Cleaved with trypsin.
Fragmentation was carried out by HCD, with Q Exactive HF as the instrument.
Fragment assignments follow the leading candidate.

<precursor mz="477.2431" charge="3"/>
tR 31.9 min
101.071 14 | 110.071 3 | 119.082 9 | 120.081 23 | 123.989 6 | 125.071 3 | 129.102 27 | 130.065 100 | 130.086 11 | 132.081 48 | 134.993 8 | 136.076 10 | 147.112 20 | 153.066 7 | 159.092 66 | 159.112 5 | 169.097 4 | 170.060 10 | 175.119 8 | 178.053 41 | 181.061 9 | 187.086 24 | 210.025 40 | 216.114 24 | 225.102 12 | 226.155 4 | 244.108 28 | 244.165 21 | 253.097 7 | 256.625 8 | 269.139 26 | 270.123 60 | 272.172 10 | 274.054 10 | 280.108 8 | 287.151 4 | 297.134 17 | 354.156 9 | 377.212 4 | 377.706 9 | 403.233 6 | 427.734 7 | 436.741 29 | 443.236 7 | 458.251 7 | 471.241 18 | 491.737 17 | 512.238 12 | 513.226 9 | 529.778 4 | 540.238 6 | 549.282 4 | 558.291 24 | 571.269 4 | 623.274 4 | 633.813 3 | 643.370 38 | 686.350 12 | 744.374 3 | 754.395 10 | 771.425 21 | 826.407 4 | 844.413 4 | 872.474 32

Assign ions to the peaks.
y1 147.112 | y2 244.165 | y5 643.370 | y6 771.425 | y7 872.474 | y7++ 436.741 | y8++ 529.778 | y9++ 558.291 | y1-H2O 129.102 | y1-NH3 130.086 | y2-H2O 226.155 | y6-NH3 754.395 | y6-NH3++ 377.706 | y7-H2O++ 427.734 | y9-H2O++ 549.282 | b2-H2O 297.134 | b3-H2O 354.156 | b4-H2O 540.238 | b8-H2O++ 491.737 | a1 101.071 | a2 287.151 | precursor-H2O+++ 471.241 | int. TQGR 443.236 | immonium W 159.092

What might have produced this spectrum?
QWGWTQGRWPK
Estimated confidence: 99%

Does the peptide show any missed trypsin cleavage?
1 skipped, after R8.

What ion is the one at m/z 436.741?
Identity of m/z 436.741: y7++ - the last 7 residues (TQGRWPK), charge 2+.